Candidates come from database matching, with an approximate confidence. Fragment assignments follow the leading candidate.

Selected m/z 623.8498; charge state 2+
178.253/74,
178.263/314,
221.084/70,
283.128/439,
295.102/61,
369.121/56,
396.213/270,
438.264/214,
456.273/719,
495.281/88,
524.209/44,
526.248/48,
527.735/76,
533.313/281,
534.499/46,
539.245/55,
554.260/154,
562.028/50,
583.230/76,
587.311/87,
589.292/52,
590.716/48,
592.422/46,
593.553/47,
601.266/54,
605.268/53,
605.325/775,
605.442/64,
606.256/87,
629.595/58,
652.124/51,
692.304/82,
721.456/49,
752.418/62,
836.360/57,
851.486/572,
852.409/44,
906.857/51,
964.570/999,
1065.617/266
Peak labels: y2 (283.128); y3 (396.213); y4 (495.281); b5 (526.248); y6 (721.456); b7 (752.418); b8 (851.486); b9 (964.570); b10 (1065.617)
Best candidate: IPEGEILVITY
P(correct): 99%
Chemical formula: C59H95N11O18 | Monoisotopic mass: 1245.6857 Da | Intensity explained: 41% | Bond coverage: 5 of 10 | Taxon: Homo sapiens | Measured neutral mass: 1245.685 Da | Residues the ladder does not order: I1-E5

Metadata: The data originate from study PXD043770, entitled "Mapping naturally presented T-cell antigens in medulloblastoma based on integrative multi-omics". The sample analysed here came from Homo sapiens. Recorded for this sample: material: brain tumor tissue; clinical group: medulloblastoma; extract: HLA class I immunoprecipitation (W6/32). Which protease was used? None; the peptides were measured undigested. MS/MS on Orbitrap Fusion Lumos, fragmentation by CID.